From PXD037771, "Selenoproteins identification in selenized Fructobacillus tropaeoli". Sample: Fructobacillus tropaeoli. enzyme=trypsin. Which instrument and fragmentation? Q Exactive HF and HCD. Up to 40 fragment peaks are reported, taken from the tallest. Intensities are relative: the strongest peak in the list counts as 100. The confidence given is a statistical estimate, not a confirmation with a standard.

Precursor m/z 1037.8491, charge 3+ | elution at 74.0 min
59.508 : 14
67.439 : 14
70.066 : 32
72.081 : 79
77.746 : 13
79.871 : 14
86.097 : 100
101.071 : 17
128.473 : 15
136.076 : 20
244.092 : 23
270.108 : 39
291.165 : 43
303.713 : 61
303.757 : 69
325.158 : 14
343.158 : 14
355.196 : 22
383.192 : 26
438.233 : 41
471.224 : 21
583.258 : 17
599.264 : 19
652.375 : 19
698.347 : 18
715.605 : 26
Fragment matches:
70.07 → imm P
72.08 → imm V
86.10 → imm L/I
101.07 → imm Q
136.08 → imm Y
244.09 → b2
270.11 → int PGD
291.17 → y3
343.16 → b3
383.19 → int PGDI
438.23 → y4
471.22 → b4
652.38 → y6
698.35 → b7
Proposed peptides: {"ENVQGAVPGDIIGVYDTGNFQIGDTIFSGK": "weak, 60%"}
Observed mass: 3110.525 Da